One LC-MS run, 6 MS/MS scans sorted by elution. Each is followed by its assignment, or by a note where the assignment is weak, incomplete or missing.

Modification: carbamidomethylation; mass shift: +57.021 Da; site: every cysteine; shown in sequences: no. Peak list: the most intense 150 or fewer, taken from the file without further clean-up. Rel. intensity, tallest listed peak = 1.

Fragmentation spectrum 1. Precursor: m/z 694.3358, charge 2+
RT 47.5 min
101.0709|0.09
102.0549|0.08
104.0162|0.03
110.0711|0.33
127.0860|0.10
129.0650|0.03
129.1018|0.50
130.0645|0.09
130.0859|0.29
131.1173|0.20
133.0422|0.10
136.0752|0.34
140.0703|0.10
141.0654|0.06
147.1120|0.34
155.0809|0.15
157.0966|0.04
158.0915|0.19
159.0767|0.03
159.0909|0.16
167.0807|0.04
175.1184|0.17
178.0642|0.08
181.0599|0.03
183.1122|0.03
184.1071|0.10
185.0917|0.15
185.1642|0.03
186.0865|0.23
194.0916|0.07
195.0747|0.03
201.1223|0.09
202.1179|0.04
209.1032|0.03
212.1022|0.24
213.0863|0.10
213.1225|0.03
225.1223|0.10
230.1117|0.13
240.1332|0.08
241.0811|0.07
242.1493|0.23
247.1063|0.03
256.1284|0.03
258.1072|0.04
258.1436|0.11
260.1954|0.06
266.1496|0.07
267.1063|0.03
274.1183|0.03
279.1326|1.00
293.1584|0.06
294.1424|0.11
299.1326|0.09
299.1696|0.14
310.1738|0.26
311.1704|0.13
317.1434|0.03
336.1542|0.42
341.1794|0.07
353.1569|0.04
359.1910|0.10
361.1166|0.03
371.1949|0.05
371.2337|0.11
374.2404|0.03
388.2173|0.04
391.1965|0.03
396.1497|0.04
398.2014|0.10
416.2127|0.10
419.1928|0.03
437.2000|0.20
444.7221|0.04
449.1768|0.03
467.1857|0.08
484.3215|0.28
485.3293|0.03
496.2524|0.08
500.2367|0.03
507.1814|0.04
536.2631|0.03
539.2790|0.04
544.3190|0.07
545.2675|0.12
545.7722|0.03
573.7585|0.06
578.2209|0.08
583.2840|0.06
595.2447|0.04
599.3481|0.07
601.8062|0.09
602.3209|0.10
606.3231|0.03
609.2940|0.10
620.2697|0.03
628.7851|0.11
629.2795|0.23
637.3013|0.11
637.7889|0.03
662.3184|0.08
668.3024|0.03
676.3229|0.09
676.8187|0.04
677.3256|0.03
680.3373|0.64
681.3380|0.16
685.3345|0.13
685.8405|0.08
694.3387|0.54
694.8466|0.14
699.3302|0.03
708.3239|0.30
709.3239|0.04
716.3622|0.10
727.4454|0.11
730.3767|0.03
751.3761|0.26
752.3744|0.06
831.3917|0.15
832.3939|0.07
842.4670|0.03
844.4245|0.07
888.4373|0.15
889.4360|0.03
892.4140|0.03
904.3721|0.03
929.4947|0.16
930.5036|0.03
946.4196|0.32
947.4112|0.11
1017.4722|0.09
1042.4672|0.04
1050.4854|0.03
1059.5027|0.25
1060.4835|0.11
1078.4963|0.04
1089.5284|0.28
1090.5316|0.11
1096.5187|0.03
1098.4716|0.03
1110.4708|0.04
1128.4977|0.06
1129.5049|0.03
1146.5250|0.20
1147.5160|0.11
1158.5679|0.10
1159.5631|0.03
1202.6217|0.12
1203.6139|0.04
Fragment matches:
| m/z | ion |
|---|---|
| 147.1120 | y1 +K |
| 310.1738 | y2 +Y |
| 496.2524 | y3 +W |
| 583.2840 | y4 +S |
| 680.3373 | y5 +P |
| 751.3761 | y6 +A |
| 888.4373 | y7 +H |
| 444.7221 | y7^2+ |
| 1017.4722 | y8 +E |
| 1146.5250 | y9 +E |
| 573.7585 | y9^2+ |
| 637.7889 | y10^2+ +Q |
| 242.1493 | b2 +IQ |
| 371.1949 | b3 +E |
| 500.2367 | b4 +E |
| 637.3013 | b5 +H |
| 708.3239 | b6 +A |
| 892.4140 | b8 +PS |
| 1078.4963 | b9 +W |
| 129.1018 | y1-H2O |
| 130.0859 | y1-NH3 |
| 662.3184 | y5-H2O |
| 1128.4977 | y9-H2O |
| 628.7851 | y10-H2O^2+ |
| 629.2795 | y10-NH3^2+ |
| 225.1223 | b2-NH3 |
| 620.2697 | b5-NH3 |
| 1060.4835 | b9-H2O |
| 609.2940 | a5 |
| 685.3345 | parent-H2O^2+ |
| 694.3387 | parent^2+ |
| 256.1284 | internal APS |
| 396.1497 | internal EEH |
| 467.1857 | internal EEHA |
| 101.0709 | Q immonium |
| 102.0549 | E immonium |
| 110.0711 | H immonium |
| 136.0752 | Y immonium |
| 159.0909 | W immonium |
| 681.3380 | y5 iso1 |
| 685.8405 | parent-H2O^2+ iso1 |
| 694.8466 | parent^2+ iso1 |
| 709.3239 | b6 iso1 |
| 752.3744 | y6 iso1 |
| 889.4360 | y7 iso1 |
| 1129.5049 | y9-H2O iso1 |
Proposed sequence: IQEEHAPSWYK - secure, 99%
Calculated monoisotopic mass: 1386.6568 Da; Precursor mass error: +0.2 ppm; Peptide ends: one end was not made by the enzyme

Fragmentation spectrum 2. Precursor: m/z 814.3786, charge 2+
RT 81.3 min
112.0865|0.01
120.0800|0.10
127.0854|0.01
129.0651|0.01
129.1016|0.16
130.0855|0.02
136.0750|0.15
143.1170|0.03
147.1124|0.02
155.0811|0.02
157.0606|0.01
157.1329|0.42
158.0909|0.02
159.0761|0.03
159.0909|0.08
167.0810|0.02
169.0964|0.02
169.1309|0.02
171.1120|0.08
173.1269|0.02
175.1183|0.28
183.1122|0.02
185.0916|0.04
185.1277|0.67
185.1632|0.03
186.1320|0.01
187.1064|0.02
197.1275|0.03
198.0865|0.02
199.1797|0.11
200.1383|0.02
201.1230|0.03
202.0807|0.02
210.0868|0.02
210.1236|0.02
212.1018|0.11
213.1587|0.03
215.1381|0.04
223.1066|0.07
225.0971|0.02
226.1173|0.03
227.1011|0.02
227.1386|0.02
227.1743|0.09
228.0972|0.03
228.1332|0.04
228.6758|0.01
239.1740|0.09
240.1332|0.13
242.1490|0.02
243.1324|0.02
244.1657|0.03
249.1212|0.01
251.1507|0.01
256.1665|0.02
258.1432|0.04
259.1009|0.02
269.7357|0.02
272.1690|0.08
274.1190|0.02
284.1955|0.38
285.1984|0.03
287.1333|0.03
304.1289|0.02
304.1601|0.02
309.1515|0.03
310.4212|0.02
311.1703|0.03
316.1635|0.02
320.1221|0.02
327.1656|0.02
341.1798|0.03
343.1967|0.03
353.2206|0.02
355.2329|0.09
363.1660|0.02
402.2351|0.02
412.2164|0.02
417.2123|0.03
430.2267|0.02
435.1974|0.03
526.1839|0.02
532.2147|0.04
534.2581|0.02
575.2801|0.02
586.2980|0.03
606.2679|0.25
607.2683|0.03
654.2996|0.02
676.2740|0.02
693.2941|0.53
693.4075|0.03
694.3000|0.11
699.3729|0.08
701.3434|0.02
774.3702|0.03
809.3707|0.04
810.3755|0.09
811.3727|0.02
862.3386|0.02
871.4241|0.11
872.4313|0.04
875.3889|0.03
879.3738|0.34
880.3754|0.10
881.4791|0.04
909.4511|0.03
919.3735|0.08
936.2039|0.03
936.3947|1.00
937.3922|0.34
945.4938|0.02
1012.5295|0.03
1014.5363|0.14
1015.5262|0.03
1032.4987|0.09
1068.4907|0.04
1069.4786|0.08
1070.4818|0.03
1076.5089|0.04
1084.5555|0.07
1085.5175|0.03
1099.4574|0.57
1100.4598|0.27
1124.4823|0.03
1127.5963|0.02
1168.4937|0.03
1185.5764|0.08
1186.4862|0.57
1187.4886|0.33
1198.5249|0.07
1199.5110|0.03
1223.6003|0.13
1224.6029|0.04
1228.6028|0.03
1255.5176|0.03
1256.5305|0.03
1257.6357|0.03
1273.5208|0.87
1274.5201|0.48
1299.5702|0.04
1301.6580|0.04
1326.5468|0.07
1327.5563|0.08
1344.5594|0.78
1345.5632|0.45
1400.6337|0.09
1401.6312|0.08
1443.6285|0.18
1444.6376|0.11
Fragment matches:
| m/z | ion |
|---|---|
| 175.1183 | y1 +R |
| 304.1601 | y2 +E |
| 435.1974 | y3 +M |
| 606.2679 | y5 +GN |
| 693.2941 | y6 +S |
| 879.3738 | y7 +W |
| 936.3947 | y8 +G |
| 1099.4574 | y9 +Y |
| 1186.4862 | y10 +S |
| 1273.5208 | y11 +S |
| 1344.5594 | y12 +A |
| 1443.6285 | y13 +V |
| 185.1277 | b2 +AL |
| 284.1955 | b3 +V |
| 355.2329 | b4 +A |
| 158.0909 | y1-NH3 |
| 287.1333 | y2-NH3 |
| 532.2147 | y4-NH3 |
| 676.2740 | y6-NH3 |
| 919.3735 | y8-NH3 |
| 1255.5176 | y11-H2O |
| 1326.5468 | y12-H2O |
| 157.1329 | a2 |
| 143.1170 | internal VA-CO |
| 159.0761 | internal AS |
| 171.1120 | internal VA |
| 185.1632 | internal LV-CO |
| 213.1587 | internal LV |
| 240.1332 | internal VAS-H2O |
| 258.1432 | internal VAS |
| 259.1009 | internal SGN |
| 274.1190 | internal WS |
| 112.0865 | R-NH3 immonium |
| 136.0750 | Y immonium |
| 159.0909 | W immonium |
| 186.1320 | b2 iso1 |
| 285.1984 | b3 iso1 |
| 607.2683 | y5 iso1 |
| 694.3000 | y6 iso1 |
| 880.3754 | y7 iso1 |
| 937.3922 | y8 iso1 |
| 1100.4598 | y9 iso1 |
| 1187.4886 | y10 iso1 |
| 1256.5305 | y11-H2O iso1 |
| 1274.5201 | y11 iso1 |
| 1327.5563 | y12-H2O iso1 |
| 1345.5632 | y12 iso1 |
| 1444.6376 | y13 iso1 |
Proposed sequence: ALVASSYGWSGNMER - secure, 99%
Calculated monoisotopic mass: 1626.7460 Da; Precursor mass error: -2.1 ppm; Species: Mytilus edulis; Peptide ends: one end was not made by the enzyme

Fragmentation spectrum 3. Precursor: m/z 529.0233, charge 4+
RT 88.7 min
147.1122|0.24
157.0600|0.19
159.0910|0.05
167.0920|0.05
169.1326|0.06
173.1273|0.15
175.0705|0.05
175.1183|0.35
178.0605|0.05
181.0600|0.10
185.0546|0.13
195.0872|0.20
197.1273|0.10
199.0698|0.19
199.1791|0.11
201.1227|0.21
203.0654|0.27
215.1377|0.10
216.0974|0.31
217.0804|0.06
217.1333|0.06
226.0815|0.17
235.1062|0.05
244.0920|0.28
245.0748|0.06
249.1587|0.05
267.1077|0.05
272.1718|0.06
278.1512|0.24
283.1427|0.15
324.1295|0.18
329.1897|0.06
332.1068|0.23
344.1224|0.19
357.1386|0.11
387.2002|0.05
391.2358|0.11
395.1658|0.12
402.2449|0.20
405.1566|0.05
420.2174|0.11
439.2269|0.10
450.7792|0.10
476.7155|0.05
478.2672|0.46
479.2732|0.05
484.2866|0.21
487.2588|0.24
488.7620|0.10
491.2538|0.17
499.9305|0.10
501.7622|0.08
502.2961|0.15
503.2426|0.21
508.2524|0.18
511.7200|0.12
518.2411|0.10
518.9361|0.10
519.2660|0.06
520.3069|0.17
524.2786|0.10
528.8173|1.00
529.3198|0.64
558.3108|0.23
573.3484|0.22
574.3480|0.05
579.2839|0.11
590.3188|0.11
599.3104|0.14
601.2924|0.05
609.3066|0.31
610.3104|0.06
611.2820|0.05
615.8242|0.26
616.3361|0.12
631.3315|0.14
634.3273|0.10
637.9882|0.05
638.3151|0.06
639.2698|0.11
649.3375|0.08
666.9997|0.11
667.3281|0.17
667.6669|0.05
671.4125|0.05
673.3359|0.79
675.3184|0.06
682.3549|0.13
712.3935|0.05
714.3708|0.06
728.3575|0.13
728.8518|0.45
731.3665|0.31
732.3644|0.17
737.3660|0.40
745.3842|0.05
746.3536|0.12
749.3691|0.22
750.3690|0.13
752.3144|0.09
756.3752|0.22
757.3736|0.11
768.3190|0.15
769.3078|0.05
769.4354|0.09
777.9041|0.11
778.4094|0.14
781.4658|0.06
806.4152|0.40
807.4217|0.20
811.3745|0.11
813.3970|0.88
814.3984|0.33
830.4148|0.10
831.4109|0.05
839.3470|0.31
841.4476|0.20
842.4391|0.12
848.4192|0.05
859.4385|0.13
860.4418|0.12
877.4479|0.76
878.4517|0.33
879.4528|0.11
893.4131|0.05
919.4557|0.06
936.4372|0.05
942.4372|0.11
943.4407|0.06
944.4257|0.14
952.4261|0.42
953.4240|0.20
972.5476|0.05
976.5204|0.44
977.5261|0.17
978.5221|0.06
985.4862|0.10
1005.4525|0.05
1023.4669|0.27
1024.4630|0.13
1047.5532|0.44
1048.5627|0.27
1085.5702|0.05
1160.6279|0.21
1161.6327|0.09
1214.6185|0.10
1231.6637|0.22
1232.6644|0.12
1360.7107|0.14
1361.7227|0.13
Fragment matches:
| m/z | ion |
|---|---|
| 147.1122 | y1 +K |
| 503.2426 | y5 |
| 806.4152 | y7 +FR |
| 877.4479 | y8 +A |
| 439.2269 | y8^2+ |
| 976.5204 | y9 +V |
| 488.7620 | y9^2+ |
| 1047.5532 | y10 +A |
| 524.2786 | y10^2+ |
| 1160.6279 | y11 +L |
| 1231.6637 | y12 +A |
| 616.3361 | y12^2+ |
| 1360.7107 | y13 +E |
| 499.9305 | y14^3+ +H |
| 777.9041 | y15^2+ +G |
| 518.9361 | y15^3+ |
| 637.9882 | y18^3+ +DEI |
| 666.9997 | y19^3+ +S |
| 201.1227 | b2 +IS |
| 952.4261 | b9 |
| 476.7155 | b9^2+ |
| 195.0872 | y4-NH3^2+ |
| 859.4385 | y8-H2O |
| 609.3066 | b12-H2O^2+ |
| 173.1273 | a2 |
| 324.1295 | internal GHE |
| 332.1068 | internal SDE |
| 357.1386 | internal PGSD |
| 395.1658 | internal GHEA |
| 519.2660 | y15^3+ iso1 |
| 667.3281 | y19^3+ iso1 |
| 667.6669 | y19^3+ iso2 |
| 778.4094 | y15^2+ iso1 |
| 807.4217 | y7 iso1 |
| 860.4418 | y8-H2O iso1 |
| 878.4517 | y8 iso1 |
| 879.4528 | y8 iso2 |
| 953.4240 | b9 iso1 |
| 977.5261 | y9 iso1 |
| 978.5221 | y9 iso2 |
| 1048.5627 | y10 iso1 |
| 1161.6327 | y11 iso1 |
| 1232.6644 | y12 iso1 |
| 1361.7227 | y13 iso1 |
Proposed sequence: ISDEIGHEALAVAFRPGSDK as its M+1 isotope - secure, 99%
Calculated monoisotopic mass: 2111.0647 Da; Species: Mytilus edulis

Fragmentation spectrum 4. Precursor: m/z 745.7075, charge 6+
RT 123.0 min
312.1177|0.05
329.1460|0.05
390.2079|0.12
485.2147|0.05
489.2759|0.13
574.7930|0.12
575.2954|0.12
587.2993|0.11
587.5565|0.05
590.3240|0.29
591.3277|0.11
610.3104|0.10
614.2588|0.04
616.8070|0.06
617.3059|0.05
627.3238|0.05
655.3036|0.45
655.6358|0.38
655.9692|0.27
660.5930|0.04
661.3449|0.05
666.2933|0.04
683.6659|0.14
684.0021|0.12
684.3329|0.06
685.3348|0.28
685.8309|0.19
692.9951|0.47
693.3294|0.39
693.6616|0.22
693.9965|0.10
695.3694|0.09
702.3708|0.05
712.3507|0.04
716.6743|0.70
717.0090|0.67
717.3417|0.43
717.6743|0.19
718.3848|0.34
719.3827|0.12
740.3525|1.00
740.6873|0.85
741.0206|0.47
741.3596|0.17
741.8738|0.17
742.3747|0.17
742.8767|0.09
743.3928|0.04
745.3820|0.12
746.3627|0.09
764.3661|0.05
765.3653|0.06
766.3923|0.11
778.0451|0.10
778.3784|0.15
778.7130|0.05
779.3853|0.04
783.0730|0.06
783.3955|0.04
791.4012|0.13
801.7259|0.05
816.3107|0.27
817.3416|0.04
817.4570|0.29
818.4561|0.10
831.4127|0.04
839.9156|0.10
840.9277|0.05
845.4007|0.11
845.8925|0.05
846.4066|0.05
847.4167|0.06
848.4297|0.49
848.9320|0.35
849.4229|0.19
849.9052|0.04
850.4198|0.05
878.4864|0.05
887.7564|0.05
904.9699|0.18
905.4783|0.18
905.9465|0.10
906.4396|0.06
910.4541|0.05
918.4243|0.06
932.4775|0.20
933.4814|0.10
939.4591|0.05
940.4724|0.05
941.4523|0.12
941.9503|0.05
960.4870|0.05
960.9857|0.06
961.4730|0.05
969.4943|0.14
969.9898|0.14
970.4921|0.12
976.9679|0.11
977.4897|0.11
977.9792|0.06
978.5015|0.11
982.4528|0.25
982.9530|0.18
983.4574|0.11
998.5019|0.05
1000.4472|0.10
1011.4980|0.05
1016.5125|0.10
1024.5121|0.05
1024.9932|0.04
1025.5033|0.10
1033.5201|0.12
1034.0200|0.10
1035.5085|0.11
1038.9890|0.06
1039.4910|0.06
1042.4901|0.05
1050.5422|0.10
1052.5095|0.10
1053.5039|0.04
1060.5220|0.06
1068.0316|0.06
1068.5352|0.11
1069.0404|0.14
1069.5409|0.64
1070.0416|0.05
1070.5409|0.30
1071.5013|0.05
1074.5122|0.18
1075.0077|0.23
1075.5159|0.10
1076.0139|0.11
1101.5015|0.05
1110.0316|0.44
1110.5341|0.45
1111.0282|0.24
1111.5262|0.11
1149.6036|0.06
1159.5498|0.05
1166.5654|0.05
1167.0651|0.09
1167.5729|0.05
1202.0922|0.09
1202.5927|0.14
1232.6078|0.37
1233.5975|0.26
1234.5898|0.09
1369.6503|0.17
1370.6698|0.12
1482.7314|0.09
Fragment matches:
| m/z | ion |
|---|---|
| 390.2079 | y3 +NTR |
| 489.2759 | y4 +V |
| 590.3240 | y5 +T |
| 718.3848 | y6 +Q |
| 817.4570 | y7 +V |
| 932.4775 | y8 +D |
| 1069.5409 | y9 +H |
| 1232.6078 | y10 +Y |
| 616.8070 | y10^2+ |
| 1369.6503 | y11 +H |
| 685.3348 | y11^2+ |
| 1482.7314 | y12 +L |
| 741.8738 | y12^2+ |
| 791.4012 | y13^2+ +V |
| 848.4297 | y14^2+ +N |
| 904.9699 | y15^2+ +L |
| 969.4943 | y16^2+ +E |
| 1033.5201 | y17^2+ +Q |
| 485.2147 | b4 |
| 614.2588 | b5 +E |
| 816.3107 | b7 +SD |
| 1000.4472 | b9 +LA |
| 918.4243 | b16^2+ |
| 982.4528 | b17^2+ +Q |
| 655.3036 | b17^3+ |
| 1038.9890 | b18^2+ +I |
| 692.9951 | b18^3+ |
| 1074.5122 | b19^2+ +A |
| 716.6743 | b19^3+ |
| 1110.0316 | b20^2+ +A |
| 740.3525 | b20^3+ |
| 1166.5654 | b21^2+ +I |
| 778.0451 | b21^3+ |
| 1202.0922 | b22^2+ +A |
| 801.7259 | b22^3+ |
| 1052.5095 | y9-NH3 |
| 839.9156 | y14-NH3^2+ |
| 960.4870 | y16-H2O^2+ |
| 1024.5121 | y17-H2O^2+ |
| 1024.9932 | y17-NH3^2+ |
| 1060.5220 | y18-NH3^2+ |
| 845.4007 | b15-NH3^2+ |
| 1101.5015 | b20-NH3^2+ |
| 329.1460 | internal AQE |
| 591.3277 | y5 iso1 |
| 617.3059 | y10^2+ iso1 |
| 655.6358 | b17^3+ iso1 |
| 655.9692 | b17^3+ iso2 |
| 685.8309 | y11^2+ iso1 |
| 693.3294 | b18^3+ iso1 |
| 693.6616 | b18^3+ iso2 |
| 693.9965 | b18^3+ iso3 |
| 717.0090 | b19^3+ iso1 |
| 717.3417 | b19^3+ iso2 |
| 717.6743 | b19^3+ iso3 |
| 719.3827 | y6 iso1 |
| 740.6873 | b20^3+ iso1 |
| 741.0206 | b20^3+ iso2 |
| 741.3596 | b20^3+ iso3 |
| 742.3747 | y12^2+ iso1 |
| 742.8767 | y12^2+ iso2 |
| 778.3784 | b21^3+ iso1 |
| 778.7130 | b21^3+ iso2 |
| 818.4561 | y7 iso1 |
| 848.9320 | y14^2+ iso1 |
| 905.4783 | y15^2+ iso1 |
| 933.4814 | y8 iso1 |
| 960.9857 | y16-H2O^2+ iso1 |
| 969.9898 | y16^2+ iso1 |
| 970.4921 | y16^2+ iso2 |
| 982.9530 | b17^2+ iso1 |
| 983.4574 | b17^2+ iso2 |
| 1025.5033 | y17-NH3^2+ iso1 |
| 1034.0200 | y17^2+ iso1 |
| 1039.4910 | b18^2+ iso1 |
| 1053.5039 | y9-NH3 iso1 |
| 1070.5409 | y9 iso1 |
| 1075.0077 | b19^2+ iso1 |
| 1075.5159 | b19^2+ iso2 |
| 1076.0139 | b19^2+ iso3 |
| 1110.5341 | b20^2+ iso1 |
| 1111.0282 | b20^2+ iso2 |
| 1111.5262 | b20^2+ iso3 |
| 1167.0651 | b21^2+ iso1 |
| 1167.5729 | b21^2+ iso2 |
| 1202.5927 | b22^2+ iso1 |
Proposed sequence: HEAFESDLAAHQDRVEQIAAIAQELNVLHYHDVQTVNTR as its M+1 isotope - secure, 98%
Calculated monoisotopic mass: 4467.1956 Da; Species: Mytilus edulis

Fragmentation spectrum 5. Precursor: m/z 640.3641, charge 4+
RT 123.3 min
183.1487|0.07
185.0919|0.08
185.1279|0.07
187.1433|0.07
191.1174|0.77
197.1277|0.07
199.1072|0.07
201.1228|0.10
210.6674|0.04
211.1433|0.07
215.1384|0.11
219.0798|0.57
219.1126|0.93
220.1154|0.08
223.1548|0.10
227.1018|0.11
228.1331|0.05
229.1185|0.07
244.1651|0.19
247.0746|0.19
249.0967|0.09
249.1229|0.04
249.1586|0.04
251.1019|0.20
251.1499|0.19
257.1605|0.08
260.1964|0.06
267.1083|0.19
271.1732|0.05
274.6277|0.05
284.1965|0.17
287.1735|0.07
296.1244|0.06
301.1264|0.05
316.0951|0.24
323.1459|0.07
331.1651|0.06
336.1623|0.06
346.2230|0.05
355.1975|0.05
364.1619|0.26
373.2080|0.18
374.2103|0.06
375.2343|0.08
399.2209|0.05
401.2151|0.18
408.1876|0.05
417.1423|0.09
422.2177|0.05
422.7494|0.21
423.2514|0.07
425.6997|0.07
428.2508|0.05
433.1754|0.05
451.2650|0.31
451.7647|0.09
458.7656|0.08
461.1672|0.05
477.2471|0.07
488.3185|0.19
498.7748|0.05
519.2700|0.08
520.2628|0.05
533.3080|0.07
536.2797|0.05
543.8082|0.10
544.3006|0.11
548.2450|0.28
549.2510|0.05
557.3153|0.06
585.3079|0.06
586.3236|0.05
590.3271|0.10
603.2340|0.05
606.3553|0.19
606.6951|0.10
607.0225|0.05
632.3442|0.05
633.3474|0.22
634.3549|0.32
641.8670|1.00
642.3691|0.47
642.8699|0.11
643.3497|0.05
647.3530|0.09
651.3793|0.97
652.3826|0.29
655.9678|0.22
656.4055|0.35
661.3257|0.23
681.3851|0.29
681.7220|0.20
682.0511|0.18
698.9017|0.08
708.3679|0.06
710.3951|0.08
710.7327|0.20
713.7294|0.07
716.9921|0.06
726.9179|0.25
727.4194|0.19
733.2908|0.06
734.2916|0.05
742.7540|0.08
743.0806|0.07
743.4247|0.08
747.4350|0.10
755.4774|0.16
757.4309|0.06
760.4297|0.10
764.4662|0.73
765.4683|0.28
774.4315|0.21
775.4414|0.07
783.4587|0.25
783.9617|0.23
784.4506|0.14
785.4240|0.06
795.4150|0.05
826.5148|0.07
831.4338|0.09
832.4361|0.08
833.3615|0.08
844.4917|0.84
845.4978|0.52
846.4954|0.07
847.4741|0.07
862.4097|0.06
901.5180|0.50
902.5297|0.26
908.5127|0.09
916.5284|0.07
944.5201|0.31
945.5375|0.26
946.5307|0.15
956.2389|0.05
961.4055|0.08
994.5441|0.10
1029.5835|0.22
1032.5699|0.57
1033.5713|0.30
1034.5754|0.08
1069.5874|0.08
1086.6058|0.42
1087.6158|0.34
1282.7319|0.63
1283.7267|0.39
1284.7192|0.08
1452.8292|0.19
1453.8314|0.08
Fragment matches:
| m/z | ion |
|---|---|
| 375.2343 | y3 +TVR |
| 488.3185 | y4 +L |
| 651.3793 | y5 +Y |
| 764.4662 | y6 +I |
| 901.5180 | y7 +H |
| 451.2650 | y7^2+ |
| 1029.5835 | y8 +Q |
| 1086.6058 | y9 +G |
| 543.8082 | y9^2+ |
| 1282.7319 | y11 +PV |
| 428.2508 | y11^3+ |
| 1452.8292 | y13 +GL |
| 726.9179 | y13^2+ |
| 783.4587 | y14^2+ +L |
| 681.3851 | y18^3+ |
| 710.3951 | y19^3+ +S |
| 742.7540 | y20^3+ +P |
| 557.3153 | y20^4+ |
| 219.1126 | b2 +FA |
| 257.1605 | y2-NH3 |
| 634.3549 | y5-NH3 |
| 747.4350 | y6-NH3 |
| 1069.5874 | y9-NH3 |
| 633.3474 | y11-NH3^2+ |
| 544.3006 | b10-H2O^2+ |
| 191.1174 | a2 |
| 183.1487 | internal LP-CO |
| 185.0919 | internal PS |
| 185.1279 | internal AL |
| 187.1433 | internal LT-CO |
| 197.1277 | internal PV |
| 199.1072 | internal PE-CO |
| 201.1228 | internal TV |
| 211.1433 | internal LP |
| 215.1384 | internal LT |
| 223.1548 | internal HI-CO |
| 227.1018 | internal PE |
| 249.0967 | internal EH-H2O |
| 251.1499 | internal HI |
| 267.1083 | internal EH |
| 284.1965 | internal ILG |
| 323.1459 | internal GQH |
| 364.1619 | internal PEH |
| 477.2471 | internal PEHI |
| 519.2700 | internal PVGQH |
| 548.2450 | internal PSPEH |
| 590.3271 | internal PEHIL |
| 647.3530 | internal PEHILG |
| 661.3257 | internal PSPEHI |
| 220.1154 | b2 iso1 |
| 451.7647 | y7^2+ iso1 |
| 549.2510 | internal PSPEH iso1 |
| 652.3826 | y5 iso1 |
| 681.7220 | y18^3+ iso1 |
| 682.0511 | y18^3+ iso2 |
| 710.7327 | y19^3+ iso1 |
| 727.4194 | y13^2+ iso1 |
| 765.4683 | y6 iso1 |
| 783.9617 | y14^2+ iso1 |
| 1087.6158 | y9 iso1 |
| 1283.7267 | y11 iso1 |
| 1284.7192 | y11 iso2 |
| 1453.8314 | y13 iso1 |
Proposed sequence: FALPSPEHILGLPVGQHIYLTVR as its M+1 isotope - secure, 99%
Calculated monoisotopic mass: 2556.4217 Da; Species: Mytilus edulis

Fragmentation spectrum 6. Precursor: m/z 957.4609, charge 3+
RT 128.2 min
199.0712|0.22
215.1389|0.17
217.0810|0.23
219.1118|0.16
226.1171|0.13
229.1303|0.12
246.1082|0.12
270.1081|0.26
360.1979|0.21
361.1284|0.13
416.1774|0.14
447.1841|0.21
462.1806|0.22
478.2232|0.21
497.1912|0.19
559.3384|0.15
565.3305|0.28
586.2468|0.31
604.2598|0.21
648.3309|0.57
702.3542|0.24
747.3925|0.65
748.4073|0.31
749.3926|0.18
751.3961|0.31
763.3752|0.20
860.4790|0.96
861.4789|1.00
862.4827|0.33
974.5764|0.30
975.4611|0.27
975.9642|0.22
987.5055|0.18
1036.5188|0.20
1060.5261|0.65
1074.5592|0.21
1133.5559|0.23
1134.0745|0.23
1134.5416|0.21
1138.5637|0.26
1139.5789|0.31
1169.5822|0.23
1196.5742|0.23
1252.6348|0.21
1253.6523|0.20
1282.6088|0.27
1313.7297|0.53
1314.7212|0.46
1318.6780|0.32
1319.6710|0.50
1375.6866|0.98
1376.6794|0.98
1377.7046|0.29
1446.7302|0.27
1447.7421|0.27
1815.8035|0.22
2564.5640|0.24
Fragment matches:
| m/z | ion |
|---|---|
| 565.3305 | y5 |
| 751.3961 | y7 +AD |
| 987.5055 | y9 +HV |
| 1074.5592 | y10 +S |
| 1318.6780 | y12 +PF |
| 1375.6866 | y13 +G |
| 1446.7302 | y14 +A |
| 1133.5559 | y22^2+ |
| 246.1082 | b3 +SGT |
| 361.1284 | b4 +D |
| 462.1806 | b5 +T |
| 604.2598 | b7 +AA |
| 586.2468 | b7-H2O |
| 226.1171 | internal AGP |
| 1319.6710 | y12 iso1 |
| 1376.6794 | y13 iso1 |
| 1447.7421 | y14 iso1 |
Proposed sequence: SGTDTAAFGITDATNAGPFSHVADFSAIK as its M+1 isotope - uncertain, 55%; else SGTDTAAFGITDATN(+0.98)AGPFSHVADFSAIK - outside chance, 35%
Either deamidation, or the instrument picked a heavier isotope.
Species: Mytilus edulis

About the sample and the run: Sample from Mytilus edulis. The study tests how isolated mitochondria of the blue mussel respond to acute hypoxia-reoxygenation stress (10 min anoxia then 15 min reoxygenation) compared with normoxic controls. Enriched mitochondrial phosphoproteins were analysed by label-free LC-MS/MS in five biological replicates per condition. Sample details: material: digestive gland mitochondria; extract: phosphoprotein enrichment; treatment: hypoxia-reoxygenation (10 min anoxia, 15 min reoxygenation). Enzyme: trypsin. Instrument of acquisition: Q Exactive.